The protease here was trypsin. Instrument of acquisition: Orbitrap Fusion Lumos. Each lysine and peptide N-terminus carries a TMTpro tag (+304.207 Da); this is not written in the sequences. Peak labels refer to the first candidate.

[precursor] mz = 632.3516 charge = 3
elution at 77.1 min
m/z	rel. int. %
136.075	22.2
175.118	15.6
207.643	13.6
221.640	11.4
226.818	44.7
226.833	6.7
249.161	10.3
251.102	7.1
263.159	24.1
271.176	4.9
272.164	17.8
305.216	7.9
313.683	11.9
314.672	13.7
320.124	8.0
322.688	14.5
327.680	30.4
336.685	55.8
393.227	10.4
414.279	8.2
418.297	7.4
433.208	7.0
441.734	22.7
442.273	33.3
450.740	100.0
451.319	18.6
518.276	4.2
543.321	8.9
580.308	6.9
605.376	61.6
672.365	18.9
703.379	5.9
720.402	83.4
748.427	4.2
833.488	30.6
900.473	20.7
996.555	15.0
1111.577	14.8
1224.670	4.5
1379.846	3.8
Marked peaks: {"y(1)+": 175.118, "y(5)+": 605.376, "b(1)+": 442.273, "b(1)++": 221.640, "b(2)+": 543.321, "b(2)++": 272.164, "b(3)+": 672.365, "b(3)++": 336.685, "b(4)++": 393.227, "b(5)+": 900.473, "b(5)++": 450.740, "y(2)-NH3+": 271.176, "b(2)-H2O++": 263.159, "b(3)-H2O++": 327.680, "b(5)-H2O++": 441.734, "a(1)+": 414.279, "immonium Y": 136.075, "tag ion": 305.216}
Likeliest peptide: HTEIDYINGFLLR
Conf.: 95%
Close rivals: none found
Monoisotopic mass: 1894.0273 Da
Error: +3.0 ppm
Bond coverage: 7 of 12
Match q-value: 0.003
Precursor neutral mass: 1894.033 Da
Order not fixed by the main ion series: Y6-N8, G9-L12